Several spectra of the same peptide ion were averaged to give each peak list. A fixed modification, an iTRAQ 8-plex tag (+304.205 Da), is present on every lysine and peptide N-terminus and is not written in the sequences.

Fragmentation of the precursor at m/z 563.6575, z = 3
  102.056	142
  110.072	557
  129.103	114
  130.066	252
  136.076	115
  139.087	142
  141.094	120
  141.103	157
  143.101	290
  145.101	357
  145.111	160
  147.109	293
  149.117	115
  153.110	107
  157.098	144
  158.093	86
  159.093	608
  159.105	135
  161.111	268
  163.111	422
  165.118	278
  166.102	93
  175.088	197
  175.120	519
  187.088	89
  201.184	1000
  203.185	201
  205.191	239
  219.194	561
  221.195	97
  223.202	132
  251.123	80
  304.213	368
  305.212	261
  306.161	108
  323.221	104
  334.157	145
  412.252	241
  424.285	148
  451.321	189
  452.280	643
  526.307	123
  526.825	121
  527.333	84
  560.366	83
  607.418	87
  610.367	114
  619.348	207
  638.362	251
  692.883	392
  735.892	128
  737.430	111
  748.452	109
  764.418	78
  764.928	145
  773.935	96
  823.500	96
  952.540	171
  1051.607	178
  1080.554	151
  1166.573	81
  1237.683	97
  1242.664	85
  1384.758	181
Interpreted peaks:
y1 175.120
y2 607.418
y2^2 304.213
y4 823.500
y4^2 412.252
y5 952.540
y6 1051.607
y6^2 526.307
y7 1237.683
y7^2 619.348
b1 452.280
b2 638.362
b3 737.430
y1-NH3 158.093
a1 424.285
a2 610.367
immonium E 102.056
immonium W 159.093
cleaved tag 305.212
Top hit: FWVESEKR
Match probability: 99%
Formula: C64[13C]14H121N19[15N]2O20 | Monoisotopic mass: 1687.9507 Da | Matched intensity: 33% | Taxon: Escherichia coli | Residues whose order the peaks leave open: S5-E6

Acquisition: This one is from Escherichia coli. Peptides were fragmented with HCD.